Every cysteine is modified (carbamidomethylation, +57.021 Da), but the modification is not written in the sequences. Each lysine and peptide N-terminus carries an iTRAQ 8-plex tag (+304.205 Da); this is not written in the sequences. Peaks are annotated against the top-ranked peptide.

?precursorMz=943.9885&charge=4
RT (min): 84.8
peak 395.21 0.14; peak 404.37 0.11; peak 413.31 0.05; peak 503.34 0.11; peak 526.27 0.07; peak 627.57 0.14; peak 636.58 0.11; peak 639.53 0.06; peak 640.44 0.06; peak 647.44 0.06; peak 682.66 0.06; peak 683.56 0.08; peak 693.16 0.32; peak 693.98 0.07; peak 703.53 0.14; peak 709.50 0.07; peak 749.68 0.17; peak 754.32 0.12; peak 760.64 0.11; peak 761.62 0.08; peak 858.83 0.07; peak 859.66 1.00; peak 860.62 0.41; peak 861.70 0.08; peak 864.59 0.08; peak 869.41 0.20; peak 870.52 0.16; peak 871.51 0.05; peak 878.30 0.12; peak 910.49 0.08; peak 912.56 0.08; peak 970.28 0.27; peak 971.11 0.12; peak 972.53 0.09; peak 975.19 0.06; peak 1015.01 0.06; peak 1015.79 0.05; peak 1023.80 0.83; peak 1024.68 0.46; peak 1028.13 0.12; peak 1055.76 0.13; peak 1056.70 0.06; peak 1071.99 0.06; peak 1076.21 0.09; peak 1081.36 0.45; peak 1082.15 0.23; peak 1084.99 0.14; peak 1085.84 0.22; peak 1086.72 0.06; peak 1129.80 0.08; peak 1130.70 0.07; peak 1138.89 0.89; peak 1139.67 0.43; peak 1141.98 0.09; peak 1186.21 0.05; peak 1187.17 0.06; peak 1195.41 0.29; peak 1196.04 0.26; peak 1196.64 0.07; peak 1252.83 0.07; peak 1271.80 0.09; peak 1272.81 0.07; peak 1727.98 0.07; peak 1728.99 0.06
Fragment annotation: y_4 at 526.27 | y_19(2+) at 975.19 | y_20(2+) at 1023.80 | y_21(2+) at 1081.36 | y_22(2+) at 1138.89 | y_23(2+) at 1195.41 | y_28(3+) at 972.53 | b_1 at 404.37 | b_2 at 503.34 | b_4 at 703.53 | b_5 at 760.64 | b_6 at 859.66 | b_8 at 1055.76 | b_10 at 1271.80 | b_10(2+) at 636.58 | b_11(2+) at 693.16 | b_12(2+) at 749.68 | b_14 at 1727.98 | y_22-H2O(2+) at 1129.80 | y_23-H2O(2+) at 1186.21 | b_6 isotope at 860.62 | b_8 isotope at 1056.70 | b_10 isotope at 1272.81 | b_14 isotope at 1728.99
Ranked matches:
1) VVSIGVPVSELLDDPSGP(+15.99)AGSLTSVEFCGGTHLR (outside chance)
2) VVSIGVPVSELLDDP(+15.99)SGPAGSLTSVEFCGGTHLR (outside chance)
Precursor neutral mass: 3771.925 Da

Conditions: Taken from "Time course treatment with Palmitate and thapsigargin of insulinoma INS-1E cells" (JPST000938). The specimen is from Rattus rattus. Sample details: material: INS-1E insulinoma cells; strain: INS-1E. The digesting enzyme was trypsin. For these measurements the instrument was LTQ Orbitrap Velos and fragmentation was done by CID. Fragment masses are of low resolution, good to about 0.5 m/z.